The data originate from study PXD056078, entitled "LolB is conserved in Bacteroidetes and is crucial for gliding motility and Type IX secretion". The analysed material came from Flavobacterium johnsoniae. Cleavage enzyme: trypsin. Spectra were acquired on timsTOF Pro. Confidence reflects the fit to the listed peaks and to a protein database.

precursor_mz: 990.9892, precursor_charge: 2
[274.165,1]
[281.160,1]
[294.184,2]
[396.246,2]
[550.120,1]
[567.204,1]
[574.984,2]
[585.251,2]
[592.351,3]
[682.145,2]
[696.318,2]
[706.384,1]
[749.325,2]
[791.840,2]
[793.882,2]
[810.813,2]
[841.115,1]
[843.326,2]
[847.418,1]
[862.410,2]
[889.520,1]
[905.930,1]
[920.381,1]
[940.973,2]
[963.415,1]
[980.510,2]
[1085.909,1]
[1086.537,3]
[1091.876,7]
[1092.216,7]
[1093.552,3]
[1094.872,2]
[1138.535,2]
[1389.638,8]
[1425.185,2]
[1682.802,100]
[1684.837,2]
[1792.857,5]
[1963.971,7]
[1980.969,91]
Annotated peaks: 1682.802 (y15); 1980.969 (precursor); 1389.638 (y12); 1792.857 (y16-H2O); 592.351 (b6); 862.410 (y7); 294.184 (internal PPV); 749.325 (y6); 281.160 (b3-H2O); 905.930 (y16^2); 889.520 (b9)
Candidates:
#1 GLQPPVPSLDDIMNEAER 90%
PTMs: none
Intensity explained: 76%
Backbone bonds with an ion: 6 of 17
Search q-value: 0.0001
From protein: Luciferase-like monooxygenase (BKM63_11090, A0A1J7BTY3)
Residues whose order the peaks leave open: G1-L2, P4-V6, P7-L9, M13-R18